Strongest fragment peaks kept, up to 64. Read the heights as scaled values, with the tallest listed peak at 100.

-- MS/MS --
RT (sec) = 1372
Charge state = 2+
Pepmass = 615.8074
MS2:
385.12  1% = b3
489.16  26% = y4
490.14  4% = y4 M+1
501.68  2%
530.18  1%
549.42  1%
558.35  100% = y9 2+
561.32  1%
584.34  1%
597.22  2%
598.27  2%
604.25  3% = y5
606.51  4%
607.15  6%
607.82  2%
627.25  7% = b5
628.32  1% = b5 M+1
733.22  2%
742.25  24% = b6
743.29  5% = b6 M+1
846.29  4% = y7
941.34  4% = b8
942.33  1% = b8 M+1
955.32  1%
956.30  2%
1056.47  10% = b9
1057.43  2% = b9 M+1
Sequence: DLRLEDAQDR
Assignment confidence: 99%
Modified residues: none
Elemental formula: C49H83N17O20
Calculated mass: 1229.6000 Da
Mass error: +0.2 ppm
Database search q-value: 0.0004
Order not fixed by the main ion series: L2-R3, L4-E5, A7-Q8

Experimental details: Instrument and fragmentation method: Orbitrap Fusion ETD, CID. Low-resolution MS/MS; allow 0.5 m/z on fragment masses. Sample: chemically synthesised peptides.